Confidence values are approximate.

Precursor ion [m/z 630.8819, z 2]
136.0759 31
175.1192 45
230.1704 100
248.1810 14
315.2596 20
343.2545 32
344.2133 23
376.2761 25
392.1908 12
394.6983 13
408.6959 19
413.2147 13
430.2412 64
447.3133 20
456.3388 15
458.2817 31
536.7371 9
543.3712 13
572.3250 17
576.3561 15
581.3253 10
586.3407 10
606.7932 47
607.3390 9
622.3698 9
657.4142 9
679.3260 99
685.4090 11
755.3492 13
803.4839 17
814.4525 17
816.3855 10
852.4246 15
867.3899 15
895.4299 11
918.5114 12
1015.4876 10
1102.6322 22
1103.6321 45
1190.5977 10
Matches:
- (tmt)-LDNIEAK(tmt) | secure
Modifications: a TMT 6/10/11-plex tag on the N-terminus and a TMT 6/10/11-plex tag on K7
Molecular formula: C50[13C]8H99N11[15N]2O17
Theoretical neutral mass: 1259.7491 Da
Explained intensity: 36%
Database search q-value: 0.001
Neutral mass: 1259.749 Da
Order not shown by the fragments: none
Assigned peaks:
  376.2761 y1 +K(tmt)
  447.3133 y2 +A
  576.3561 y3 +E
  803.4839 y5 +NI
  918.5114 y6 +D
  343.2545 b1 +(tmt)-L
  458.2817 b2 +D
  572.3250 b3 +N
  685.4090 b4 +I
  814.4525 b5 +E
  315.2596 a1
  657.4142 a4
  622.3698 prec-NH3^2+
  230.1704 cleaved tag

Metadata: organism=Drosophila melanogaster. Digest: trypsin. Fragmentation by HCD; spectra measured on Orbitrap Fusion.